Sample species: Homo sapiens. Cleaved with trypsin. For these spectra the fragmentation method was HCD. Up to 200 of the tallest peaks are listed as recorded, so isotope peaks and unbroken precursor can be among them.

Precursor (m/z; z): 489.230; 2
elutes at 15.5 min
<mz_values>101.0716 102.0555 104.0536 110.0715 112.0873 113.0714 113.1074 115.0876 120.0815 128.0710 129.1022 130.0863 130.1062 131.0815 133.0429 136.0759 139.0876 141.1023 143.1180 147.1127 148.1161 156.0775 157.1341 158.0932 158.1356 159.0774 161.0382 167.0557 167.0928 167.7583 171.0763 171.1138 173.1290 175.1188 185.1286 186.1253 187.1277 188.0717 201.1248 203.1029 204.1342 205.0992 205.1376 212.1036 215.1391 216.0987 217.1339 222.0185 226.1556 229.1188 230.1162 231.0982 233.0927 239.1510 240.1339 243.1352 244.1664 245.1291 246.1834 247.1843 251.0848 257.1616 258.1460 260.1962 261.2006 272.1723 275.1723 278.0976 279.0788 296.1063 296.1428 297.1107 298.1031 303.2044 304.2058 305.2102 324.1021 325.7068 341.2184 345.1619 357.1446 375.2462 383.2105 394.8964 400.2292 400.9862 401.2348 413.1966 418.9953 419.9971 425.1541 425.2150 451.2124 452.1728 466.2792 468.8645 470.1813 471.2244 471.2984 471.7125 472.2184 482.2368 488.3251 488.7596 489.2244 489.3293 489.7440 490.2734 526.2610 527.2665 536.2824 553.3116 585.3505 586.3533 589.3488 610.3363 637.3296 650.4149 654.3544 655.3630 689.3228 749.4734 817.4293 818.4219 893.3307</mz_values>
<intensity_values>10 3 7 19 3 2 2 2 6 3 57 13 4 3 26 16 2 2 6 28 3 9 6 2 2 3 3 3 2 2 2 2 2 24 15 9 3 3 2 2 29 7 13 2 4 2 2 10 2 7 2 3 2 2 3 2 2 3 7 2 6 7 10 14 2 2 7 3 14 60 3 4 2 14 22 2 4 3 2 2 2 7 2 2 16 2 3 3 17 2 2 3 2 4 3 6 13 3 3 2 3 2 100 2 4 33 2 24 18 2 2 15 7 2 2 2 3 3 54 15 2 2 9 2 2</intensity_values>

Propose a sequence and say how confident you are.
C(+57.02)YTSYRK
Match probability: 95%
Runners-up: none in contention

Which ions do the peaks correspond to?
a_2	296.1063
y_1-H2O	129.1022
y_5	654.3544
y_1	147.1127
a_1	133.0429
imm Y	136.0759
y_5 isotope	655.3630
y_4	553.3116
y_1-NH3	130.0863
y_6	817.4293
a_2 isotope	297.1107
y_1-H2O isotope	130.1062
b_2	324.1021
y_3	466.2792
y_1 isotope	148.1161
imm R-NH3	112.0873
y_5-NH3	637.3296
y_4-NH3	536.2824
b_3	425.1541